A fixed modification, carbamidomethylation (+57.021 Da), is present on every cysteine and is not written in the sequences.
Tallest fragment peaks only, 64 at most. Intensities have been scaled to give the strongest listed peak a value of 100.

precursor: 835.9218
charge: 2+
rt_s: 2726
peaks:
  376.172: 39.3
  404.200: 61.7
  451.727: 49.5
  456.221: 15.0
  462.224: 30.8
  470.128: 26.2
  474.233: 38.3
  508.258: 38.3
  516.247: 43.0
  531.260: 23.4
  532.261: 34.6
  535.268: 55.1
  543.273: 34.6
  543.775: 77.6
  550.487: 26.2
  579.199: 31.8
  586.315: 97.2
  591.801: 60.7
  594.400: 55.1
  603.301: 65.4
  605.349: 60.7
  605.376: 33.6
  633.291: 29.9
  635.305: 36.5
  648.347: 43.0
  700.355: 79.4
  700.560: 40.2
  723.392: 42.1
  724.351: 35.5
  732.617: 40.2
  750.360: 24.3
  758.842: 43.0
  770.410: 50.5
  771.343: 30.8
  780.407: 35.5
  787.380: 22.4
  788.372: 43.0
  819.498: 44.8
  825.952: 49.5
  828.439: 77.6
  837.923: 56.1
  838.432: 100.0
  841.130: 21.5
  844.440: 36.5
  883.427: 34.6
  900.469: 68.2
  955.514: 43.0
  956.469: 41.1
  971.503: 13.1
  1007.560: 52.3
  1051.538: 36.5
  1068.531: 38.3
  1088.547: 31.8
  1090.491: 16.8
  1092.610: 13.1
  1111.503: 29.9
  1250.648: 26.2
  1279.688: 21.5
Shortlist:
  ALM[Oxidation]AAQNAIANPLLDE [probable]
Intensity explained: 19%; Protein: Cell division protein FtsZ (ftsZ, B8H080); Precursor neutral mass: 1669.829 Da; Termini: one end was not made by the enzyme; Stretches of unproven order: A1-N7, P12-L13, L14-E16
Labelled peaks: {"376.172": "y3", "586.315": "y5", "700.355": "y6", "787.380": "b8", "900.469": "b9", "955.514": "y9", "971.503": "b10", "1051.538": "y10-H2O", "1068.531": "b11-NH3", "1250.648": "y12-H2O"}

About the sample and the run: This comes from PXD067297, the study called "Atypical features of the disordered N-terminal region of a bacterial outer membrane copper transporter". Species sampled: Caulobacter vibrioides NA1000. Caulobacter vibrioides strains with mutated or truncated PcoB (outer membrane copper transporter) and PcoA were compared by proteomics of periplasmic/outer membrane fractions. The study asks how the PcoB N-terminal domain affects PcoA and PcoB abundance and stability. Sample details: strain: NA1000; medium: PYE. Digestion was done with trypsin. Which instrument? timsTOF Pro.